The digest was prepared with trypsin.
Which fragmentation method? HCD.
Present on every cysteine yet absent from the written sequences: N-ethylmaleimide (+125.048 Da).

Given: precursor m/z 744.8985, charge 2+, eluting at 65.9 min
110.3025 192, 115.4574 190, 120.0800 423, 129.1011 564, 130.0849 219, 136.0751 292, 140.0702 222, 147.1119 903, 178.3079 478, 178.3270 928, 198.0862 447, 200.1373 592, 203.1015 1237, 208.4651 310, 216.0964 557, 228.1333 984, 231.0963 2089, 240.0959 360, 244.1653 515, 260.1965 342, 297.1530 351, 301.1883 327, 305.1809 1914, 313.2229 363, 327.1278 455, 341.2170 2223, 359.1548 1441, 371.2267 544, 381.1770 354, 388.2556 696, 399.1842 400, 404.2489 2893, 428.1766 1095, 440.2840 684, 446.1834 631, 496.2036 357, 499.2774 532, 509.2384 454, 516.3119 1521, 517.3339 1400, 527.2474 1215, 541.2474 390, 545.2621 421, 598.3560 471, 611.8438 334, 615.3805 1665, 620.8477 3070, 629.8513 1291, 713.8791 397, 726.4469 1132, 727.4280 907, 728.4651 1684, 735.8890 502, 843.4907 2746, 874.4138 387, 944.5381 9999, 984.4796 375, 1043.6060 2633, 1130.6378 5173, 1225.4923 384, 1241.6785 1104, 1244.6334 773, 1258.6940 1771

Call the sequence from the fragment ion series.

The precursor m/z of 744.8985 at charge 2+ translates to a neutral mass of 1487.782 Da.

y series | from C-terminus | start H2O + H+ (19.018):
y1 147.1119: +128.0941 = K
y2 260.1965: +113.0846 = L/I
y3 388.2556: +128.0591 = Q
y4 516.3119: +128.0563 = Q
y5 615.3805: +99.0686 = V
y6 728.4651: +113.0846 = L/I
y7 843.4907: +115.0256 = D
y8 944.5381: +101.0474 = T
y9 1043.6060: +99.0679 = V
y10 1130.6378: +87.0318 = S
y11 1258.6940: +128.0562 = Q
From: last y ion; to: whole peptide (MH+); difference: 230.10 = a gap, perhaps E + T, or M + V

Take a proton (1.007) as the start and read the b series from the N-terminus:
b2 231.0963: +230.0890 = a gap, perhaps E + T, or M + V
b3 359.1548: +128.0585 = Q
b4 446.1834: +87.0286 = S
b? 874.4138: +428.2304 = an unassigned stretch

From these steps alone: <230.0890>QSVTDLVQQLK. L = Leu or Ile.

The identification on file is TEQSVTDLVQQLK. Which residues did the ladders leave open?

- TE: calculated 230.090, observed 230.0890
The whole peptide comes to 1487.783 Da, against 1487.782 measured.

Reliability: 99%
Labelled peaks:
y1: 147.1119
y2: 260.1965
y3: 388.2556
y4: 516.3119
y5: 615.3805
y6: 728.4651
y7: 843.4907
y8: 944.5381
y9: 1043.6060
y10: 1130.6378
y11: 1258.6940
y11^2: 629.8513
b2: 231.0963
b3: 359.1548
b4: 446.1834
b8: 874.4138
y1-18: 129.1011
y1-17: 130.0849
y3-17: 371.2267
y5-17: 598.3560
y11-17: 1241.6785
y11-18^2: 620.8477
b4-18: 428.1766
b5-18: 527.2474
a2: 203.1015
p-18^2: 735.8890
internal QS-18: 198.0862
internal VQ-28: 200.1373
internal QS: 216.0964
internal VQ: 228.1333
internal LVQ: 341.2170